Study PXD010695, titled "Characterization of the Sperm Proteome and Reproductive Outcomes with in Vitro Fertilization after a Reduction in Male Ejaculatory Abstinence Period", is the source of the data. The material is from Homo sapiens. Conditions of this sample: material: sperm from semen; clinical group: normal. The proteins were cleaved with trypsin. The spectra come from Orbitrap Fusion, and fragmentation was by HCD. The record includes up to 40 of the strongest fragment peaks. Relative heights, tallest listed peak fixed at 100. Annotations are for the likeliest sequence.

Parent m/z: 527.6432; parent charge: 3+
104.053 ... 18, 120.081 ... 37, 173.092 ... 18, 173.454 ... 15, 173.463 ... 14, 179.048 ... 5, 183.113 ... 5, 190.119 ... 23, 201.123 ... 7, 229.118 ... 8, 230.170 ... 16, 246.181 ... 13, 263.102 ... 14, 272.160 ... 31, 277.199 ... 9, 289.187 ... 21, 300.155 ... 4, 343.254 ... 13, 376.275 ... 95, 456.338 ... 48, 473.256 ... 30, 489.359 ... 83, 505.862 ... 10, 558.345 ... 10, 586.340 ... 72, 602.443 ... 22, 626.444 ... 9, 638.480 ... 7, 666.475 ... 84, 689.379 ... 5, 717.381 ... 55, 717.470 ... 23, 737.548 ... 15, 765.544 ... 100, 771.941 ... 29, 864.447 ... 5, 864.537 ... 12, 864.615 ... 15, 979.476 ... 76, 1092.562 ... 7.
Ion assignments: [(104.053, "immonium M"), (120.081, "immonium F"), (201.123, "DL-CO internal"), (229.118, "DL internal"), (230.170, "tag ion"), (263.102, "FD internal"), (376.275, "y1"), (473.256, "b2"), (489.359, "y2"), (558.345, "a3"), (586.340, "b3"), (602.443, "y3"), (717.381, "b4"), (717.470, "y4"), (864.447, "b5"), (864.537, "y5"), (979.476, "b6"), (1092.562, "b7")]
Candidate: (tmt)-DQLMFDLLK(tmt), probability 0.99
Theoretical neutral mass: 1579.9049 Da | Error: +1.8 ppm | Matched intensity: 54% | Bonds covered: 7 of 8 | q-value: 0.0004 | Species: Homo sapiens | Precursor neutral mass: 1579.908 Da